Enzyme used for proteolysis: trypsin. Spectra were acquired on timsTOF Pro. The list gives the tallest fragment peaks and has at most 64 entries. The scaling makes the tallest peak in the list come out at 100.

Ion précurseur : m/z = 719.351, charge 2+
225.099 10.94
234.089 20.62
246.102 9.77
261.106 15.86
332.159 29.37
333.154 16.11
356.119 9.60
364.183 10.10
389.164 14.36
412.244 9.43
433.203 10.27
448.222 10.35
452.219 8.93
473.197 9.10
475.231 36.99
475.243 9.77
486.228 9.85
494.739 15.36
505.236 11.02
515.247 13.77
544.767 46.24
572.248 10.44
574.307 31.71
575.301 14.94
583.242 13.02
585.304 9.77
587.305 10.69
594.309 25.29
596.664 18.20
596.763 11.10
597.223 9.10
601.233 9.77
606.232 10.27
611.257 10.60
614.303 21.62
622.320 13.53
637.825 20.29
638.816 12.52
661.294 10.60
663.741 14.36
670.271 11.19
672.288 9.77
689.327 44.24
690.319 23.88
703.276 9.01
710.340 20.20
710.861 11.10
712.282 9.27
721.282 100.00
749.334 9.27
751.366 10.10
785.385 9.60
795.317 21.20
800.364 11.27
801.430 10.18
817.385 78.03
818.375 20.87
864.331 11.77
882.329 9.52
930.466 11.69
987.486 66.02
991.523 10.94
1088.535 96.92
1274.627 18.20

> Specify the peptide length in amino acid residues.
The peptide is 12 residues long.

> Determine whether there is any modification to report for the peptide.
No, none to report.

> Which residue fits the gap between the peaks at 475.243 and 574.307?
Delta = 99.064; match: valine (V) (residue mass 99.068).

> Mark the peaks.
{"y9": 1088.535, "y6": 817.385, "y8": 987.486, "y9++": 544.767, "y5": 689.327, "y4": 574.307, "b3-H2O": 332.159, "y10++": 594.309, "y11++": 637.825, "precursor-H2O++": 710.340, "y11": 1274.627, "y7": 930.466, "y6-NH3": 800.364, "b4-H2O": 433.203, "y3": 475.243, "y10-H2O++": 585.304}

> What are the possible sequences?
YSVTGLQDVHYR, probability 99%

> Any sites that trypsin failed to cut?
Count: 0.

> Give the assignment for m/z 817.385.
m/z 817.385 is labelled y6, which refers to the last 6 residues (QDVHYR), charge 1+.